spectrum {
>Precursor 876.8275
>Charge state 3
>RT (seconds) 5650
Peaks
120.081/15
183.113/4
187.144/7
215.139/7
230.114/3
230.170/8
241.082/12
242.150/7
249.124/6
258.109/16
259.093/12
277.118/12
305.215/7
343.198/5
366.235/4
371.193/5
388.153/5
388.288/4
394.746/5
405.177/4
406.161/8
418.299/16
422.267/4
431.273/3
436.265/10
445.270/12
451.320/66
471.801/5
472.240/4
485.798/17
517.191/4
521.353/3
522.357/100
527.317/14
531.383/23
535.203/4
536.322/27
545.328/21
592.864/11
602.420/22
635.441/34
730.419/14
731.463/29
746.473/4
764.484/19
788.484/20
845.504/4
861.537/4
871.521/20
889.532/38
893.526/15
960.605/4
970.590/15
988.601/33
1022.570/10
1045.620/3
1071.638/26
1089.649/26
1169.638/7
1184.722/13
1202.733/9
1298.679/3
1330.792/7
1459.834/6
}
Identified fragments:
120.081	Imm-F
187.144	int. TL-CO
215.139	int. TL
230.114	int. QE-CO
241.082	int. EE-H2O
242.150	int. LQ
249.124	int. EF-CO
258.109	int. QE
259.093	int. EE
277.118	int. EF
305.215	whole tag
343.198	int. TLQ
371.193	int. LQE
388.153	int. EFE-H2O
405.177	int. QEF
406.161	int. EFE
418.299	b(1)
451.320	y(1)
472.240	int. TLQE
522.357	y(2)
531.383	b(2)
535.203	int. EFEE
602.420	b(3)
635.441	y(3)
731.463	b(4)
746.473	y(4)-H2O
764.484	y(4)
788.484	b(5)
861.537	a(6)
871.521	b(6)-H2O
889.532	b(6)
893.526	y(5)
960.605	a(7)
970.590	b(7)-H2O
988.601	b(7)
1022.570	y(6)
1071.638	b(8)-H2O
1089.649	b(8)
1169.638	y(7)
1184.722	b(9)-H2O
1202.733	b(9)
1298.679	y(8)
1330.792	b(10)
1459.834	b(11)
Putative IDs:
1. (+304.21)-LIAEGTVTLQEFEEEIAK(+304.21) [firm]
Share of listed intensity explained: 80%
Cleavages seen: 17 of 17
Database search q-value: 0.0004

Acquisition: Species listed for the study: Acyrthosiphon pisum and Mus musculus. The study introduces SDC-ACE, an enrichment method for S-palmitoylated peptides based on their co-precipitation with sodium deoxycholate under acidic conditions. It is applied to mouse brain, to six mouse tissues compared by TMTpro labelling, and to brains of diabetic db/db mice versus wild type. Proteolysis was carried out with trypsin. Fragmentation by HCD.